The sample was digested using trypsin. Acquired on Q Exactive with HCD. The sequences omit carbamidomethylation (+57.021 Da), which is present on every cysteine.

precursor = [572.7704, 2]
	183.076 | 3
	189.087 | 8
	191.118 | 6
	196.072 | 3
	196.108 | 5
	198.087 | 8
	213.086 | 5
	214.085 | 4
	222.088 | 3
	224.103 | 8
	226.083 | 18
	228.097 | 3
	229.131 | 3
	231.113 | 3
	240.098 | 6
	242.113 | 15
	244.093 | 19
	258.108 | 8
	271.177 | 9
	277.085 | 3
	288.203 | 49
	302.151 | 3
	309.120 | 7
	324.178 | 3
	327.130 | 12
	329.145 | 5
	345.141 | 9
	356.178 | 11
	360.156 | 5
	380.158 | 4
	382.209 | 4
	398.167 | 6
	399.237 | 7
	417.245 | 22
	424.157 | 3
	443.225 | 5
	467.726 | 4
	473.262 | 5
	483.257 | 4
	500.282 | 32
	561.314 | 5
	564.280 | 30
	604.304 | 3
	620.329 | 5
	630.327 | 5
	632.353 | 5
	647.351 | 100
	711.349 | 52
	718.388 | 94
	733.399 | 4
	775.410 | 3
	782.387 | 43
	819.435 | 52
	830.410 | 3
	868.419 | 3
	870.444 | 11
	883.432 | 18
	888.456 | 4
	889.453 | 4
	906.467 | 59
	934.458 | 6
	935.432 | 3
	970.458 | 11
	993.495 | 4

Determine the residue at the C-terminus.
The residue is arginine (R).

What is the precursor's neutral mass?
The expression (m/z − 1.00728) × 2 evaluates to 1143.526 Da.

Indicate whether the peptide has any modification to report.
No, none.

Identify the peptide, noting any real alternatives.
{"SSSTAYMELR": 0.85}

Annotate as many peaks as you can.
244.093 is b3-18; 271.177 is y2-17; 288.203 is y2; 345.141 is b4-18; 356.178 is y5^2; 399.237 is y3-18; 417.245 is y3; 424.157 is YME internal; 711.349 is y5; 782.387 is y6; 883.432 is y7; 970.458 is y8

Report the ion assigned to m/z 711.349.
What appears at m/z 711.349 is y5, namely the last 5 residues (YMELR), charge 1+.

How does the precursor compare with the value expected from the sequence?
The theoretical value, m/z 572.7688, yields a relative error of +2.8 ppm.

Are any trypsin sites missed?
None.

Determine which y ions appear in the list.
y2, y3, y5, y6, y7 and y8.